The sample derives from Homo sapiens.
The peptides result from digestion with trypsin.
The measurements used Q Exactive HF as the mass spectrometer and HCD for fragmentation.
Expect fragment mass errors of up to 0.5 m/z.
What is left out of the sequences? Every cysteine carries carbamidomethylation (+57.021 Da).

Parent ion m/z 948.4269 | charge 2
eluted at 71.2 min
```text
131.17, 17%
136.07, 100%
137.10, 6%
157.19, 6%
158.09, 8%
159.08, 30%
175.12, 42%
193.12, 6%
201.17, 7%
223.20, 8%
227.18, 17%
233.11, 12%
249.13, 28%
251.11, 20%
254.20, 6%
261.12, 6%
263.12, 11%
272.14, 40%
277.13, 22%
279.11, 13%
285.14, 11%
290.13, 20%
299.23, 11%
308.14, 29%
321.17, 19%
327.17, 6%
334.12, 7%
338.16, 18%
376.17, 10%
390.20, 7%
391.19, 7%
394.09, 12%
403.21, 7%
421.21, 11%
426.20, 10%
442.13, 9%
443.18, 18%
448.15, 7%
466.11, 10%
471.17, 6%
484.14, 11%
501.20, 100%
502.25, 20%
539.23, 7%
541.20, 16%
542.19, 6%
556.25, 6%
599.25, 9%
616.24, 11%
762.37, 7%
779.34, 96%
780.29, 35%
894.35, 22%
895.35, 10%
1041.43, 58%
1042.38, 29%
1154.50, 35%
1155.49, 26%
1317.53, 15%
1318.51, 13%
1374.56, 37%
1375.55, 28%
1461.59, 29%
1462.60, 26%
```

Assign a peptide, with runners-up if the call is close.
{"SAIYSGYIFDYDYYR": "99%"}

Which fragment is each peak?
imm(Y) = 136.07, y3 = 501.20, y5 = 779.34, y7 = 1041.43, y1 = 175.12, b3 = 272.14, y10 = 1374.56, y5 M+1 = 780.29, y8 = 1154.50, b2 = 159.08, y11 = 1461.59, y7 M+1 = 1042.38, y10 M+1 = 1375.55, y8 M+1 = 1155.49, y11 M+1 = 1462.60, y6 = 894.35, y3 M+1 = 502.25, y2-NH3 = 321.17, y2 = 338.16, a2 = 131.17, y9 = 1317.53, y9 M+1 = 1318.51, y4 = 616.24, y3-NH3 = 484.14, y6 M+1 = 895.35, y4-NH3 = 599.25, y1-NH3 = 158.09, y5-NH3 = 762.37, b3-H2O = 254.20, y1-H2O = 157.19

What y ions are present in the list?
y1, y2, y3, y4, y5, y6, y7, y8, y9, y10 and y11.